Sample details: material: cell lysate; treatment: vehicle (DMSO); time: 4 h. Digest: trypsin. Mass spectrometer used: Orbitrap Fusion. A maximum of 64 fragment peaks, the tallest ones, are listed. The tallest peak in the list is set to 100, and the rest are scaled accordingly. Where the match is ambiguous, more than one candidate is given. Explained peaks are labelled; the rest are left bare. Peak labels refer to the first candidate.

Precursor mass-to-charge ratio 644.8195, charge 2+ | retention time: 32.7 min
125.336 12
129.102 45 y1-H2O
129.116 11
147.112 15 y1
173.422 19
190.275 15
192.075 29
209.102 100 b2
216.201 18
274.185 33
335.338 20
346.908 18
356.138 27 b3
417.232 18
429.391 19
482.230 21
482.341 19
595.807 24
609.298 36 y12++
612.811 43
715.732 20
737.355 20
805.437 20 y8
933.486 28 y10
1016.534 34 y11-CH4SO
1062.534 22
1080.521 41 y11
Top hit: AHM[+15.9949]GAGSITSNVK
Estimated confidence: probable
Close rivals: none found
Mods: oxidation on M3
Monoisotopic mass: 1287.6241 Da
Explained intensity: 48%
Bond coverage: 5 of 12
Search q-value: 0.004
Taxon: [Clostridium] asparagiforme
Neutral mass: 1287.624 Da